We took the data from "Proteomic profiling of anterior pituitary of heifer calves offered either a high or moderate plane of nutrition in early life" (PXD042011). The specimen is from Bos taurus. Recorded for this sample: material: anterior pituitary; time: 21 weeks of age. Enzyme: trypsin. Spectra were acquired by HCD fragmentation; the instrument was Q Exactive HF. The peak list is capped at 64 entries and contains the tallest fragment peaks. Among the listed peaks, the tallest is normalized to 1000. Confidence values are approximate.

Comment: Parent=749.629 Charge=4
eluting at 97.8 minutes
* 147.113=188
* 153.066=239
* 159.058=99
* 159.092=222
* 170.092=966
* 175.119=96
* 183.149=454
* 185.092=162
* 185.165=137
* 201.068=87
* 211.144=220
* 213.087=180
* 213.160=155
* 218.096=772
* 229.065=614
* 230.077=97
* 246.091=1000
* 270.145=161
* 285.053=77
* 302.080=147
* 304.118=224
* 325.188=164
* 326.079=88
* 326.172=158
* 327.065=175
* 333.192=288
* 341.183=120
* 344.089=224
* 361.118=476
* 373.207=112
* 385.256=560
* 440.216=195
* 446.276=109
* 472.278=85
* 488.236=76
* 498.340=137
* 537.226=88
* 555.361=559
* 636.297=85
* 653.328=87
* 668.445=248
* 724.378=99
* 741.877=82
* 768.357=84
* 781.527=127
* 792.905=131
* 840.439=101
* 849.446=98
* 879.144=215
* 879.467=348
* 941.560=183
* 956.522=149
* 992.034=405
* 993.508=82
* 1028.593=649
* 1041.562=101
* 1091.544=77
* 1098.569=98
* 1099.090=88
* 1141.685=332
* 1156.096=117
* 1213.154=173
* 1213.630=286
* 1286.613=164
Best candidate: NMDPLNDNVATLLHQSTDRLTAEIWK
Reliability: highly likely
Backbone bonds with an ion: 12 of 25; Protein match: Myosin heavy chain 14 (MYH14, A0AAA9S4Q7); Observed mass: 2994.487 Da; Order taken from the database: N1-M2, P4-N6, D7-N8, T11-L12, Q15-E23
Peak assignments: 147.113 y1+, 159.092 W immonium, 218.096 a2+, 229.065 b2-NH3+, 246.091 b2+, 325.188 int PLN, 326.172 int DPL, 333.192 y2+, 344.089 b3-NH3+, 361.118 b3+, 440.216 int DPLN, 446.276 y3+, 653.328 int PLNDNV, 724.378 y12++, 792.905 y13++, 840.439 y14-H2O++, 849.446 y14++, 879.144 y23+++, 956.522 y16++, 992.034 y17++, 1041.562 y18++, 1156.096 y20++
Apparently also in the isolation window: VSTALSC(cam)LLGLPLR, 2+, precursor 750.43. Ions: 175.119 y1+, 385.256 y3+, 472.278 b5+, 498.340 y4+, 555.361 y5+, 668.445 y6+, 781.527 y7+, 941.560 y8+, 1028.593 y9+